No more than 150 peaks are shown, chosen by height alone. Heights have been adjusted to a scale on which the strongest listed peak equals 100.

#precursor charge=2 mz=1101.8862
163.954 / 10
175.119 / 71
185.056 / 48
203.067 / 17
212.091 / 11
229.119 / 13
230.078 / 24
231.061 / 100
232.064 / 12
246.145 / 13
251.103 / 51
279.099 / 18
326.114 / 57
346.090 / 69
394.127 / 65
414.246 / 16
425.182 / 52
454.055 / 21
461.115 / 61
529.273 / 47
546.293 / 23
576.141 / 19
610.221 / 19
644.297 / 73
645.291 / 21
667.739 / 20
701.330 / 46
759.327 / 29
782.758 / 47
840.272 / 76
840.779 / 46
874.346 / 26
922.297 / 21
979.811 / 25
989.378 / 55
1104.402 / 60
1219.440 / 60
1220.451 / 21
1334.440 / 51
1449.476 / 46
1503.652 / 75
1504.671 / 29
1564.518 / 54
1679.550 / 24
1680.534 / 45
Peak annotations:
int(DD-CO): 203.067
y2-NH3+: 229.119
int(DN): 230.078
int(DD): 231.061
int(DD) M+1: 232.064
y2+: 246.145
int(DY-CO): 251.103
int(DY): 279.099
int(DDD): 346.090
int(DDY): 394.127
b3+: 414.246
int(DDDD): 461.115
b4+: 529.273
b10++: 610.221
b5+: 644.297
b11++: 667.739
b6+: 759.327
b13++: 782.758
b14++: 840.272
b14++ M+1: 840.779
b7+: 874.346
b8+: 989.378
b9+: 1104.402
b10+: 1219.440
b10+ M+1: 1220.451
b11+: 1334.440
b12+: 1449.476
b13+: 1564.518
b14+: 1679.550
Top candidate: KREDDDDDDDDDDDYDNL (prob. 99%)
PTMs: none
Calculated monoisotopic mass: 2201.7629 Da
Precursor error: -2.3 ppm
Matched intensity: 68%
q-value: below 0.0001
Source protein: Transcription initiation factor TFIID subunit 9 (TAF9, Q16594)
Taxon: Homo sapiens
Neutral mass: 2201.758 Da
Residues the ladder does not order: K1-E3, Y15-D16, N17-L18

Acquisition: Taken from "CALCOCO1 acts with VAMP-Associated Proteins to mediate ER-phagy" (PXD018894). Sample species: Homo sapiens. Conditions of this sample: strain: Flp-In T-REx HEK293; material: cell lysate; genotype: stable expression of EGFP-CALCOCO1; treatment: bait: EGFP-CALCOCO1; extract: GFP immunoprecipitate. Protein cleavage by trypsin. These are HCD spectra acquired on Q Exactive.